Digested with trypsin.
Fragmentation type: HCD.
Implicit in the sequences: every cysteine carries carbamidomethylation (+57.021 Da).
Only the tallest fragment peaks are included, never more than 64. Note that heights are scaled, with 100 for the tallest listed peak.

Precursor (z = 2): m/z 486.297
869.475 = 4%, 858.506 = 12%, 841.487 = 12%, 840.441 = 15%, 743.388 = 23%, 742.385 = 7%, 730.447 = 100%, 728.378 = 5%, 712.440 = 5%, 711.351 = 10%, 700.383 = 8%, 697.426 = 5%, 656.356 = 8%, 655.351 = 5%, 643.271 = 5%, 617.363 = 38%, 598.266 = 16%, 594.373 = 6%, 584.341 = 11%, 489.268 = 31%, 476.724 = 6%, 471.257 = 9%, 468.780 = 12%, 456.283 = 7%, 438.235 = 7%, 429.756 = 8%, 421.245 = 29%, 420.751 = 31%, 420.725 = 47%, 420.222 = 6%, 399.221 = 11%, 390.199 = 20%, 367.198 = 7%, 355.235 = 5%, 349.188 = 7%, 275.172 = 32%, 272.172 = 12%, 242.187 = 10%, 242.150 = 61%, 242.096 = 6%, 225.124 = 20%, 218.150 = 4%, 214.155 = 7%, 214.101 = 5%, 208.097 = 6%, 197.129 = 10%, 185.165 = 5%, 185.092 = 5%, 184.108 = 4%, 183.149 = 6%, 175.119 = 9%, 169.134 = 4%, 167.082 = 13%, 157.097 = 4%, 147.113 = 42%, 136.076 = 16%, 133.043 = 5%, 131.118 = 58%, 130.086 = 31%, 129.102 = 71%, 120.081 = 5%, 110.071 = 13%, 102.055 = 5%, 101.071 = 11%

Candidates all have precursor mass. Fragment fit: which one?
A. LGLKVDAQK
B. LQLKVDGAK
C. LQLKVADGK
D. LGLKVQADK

B
How many b and y ions match? 5 for A, 12 for B, 9 for C and 3 for D.

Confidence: 99%
Ions assigned: 730.447 is y7, 129.102 is y1-H2O, 242.150 is b2, 147.113 is y1, 617.363 is y6, 275.172 is y3, 130.086 is y1-NH3, 420.751 is y8-H2O++, 489.268 is y5, 421.245 is y8-NH3++, 390.199 is y4, 225.124 is b2-NH3, 858.506 is y8, 101.071 is imm. Q, 242.187 is LK internal, 471.257 is y5-H2O, 429.756 is y8++, 456.283 is LKVD internal, 214.155 is a2, 697.426 is b6, 355.235 is b3, 712.440 is y7-H2O, 218.150 is y2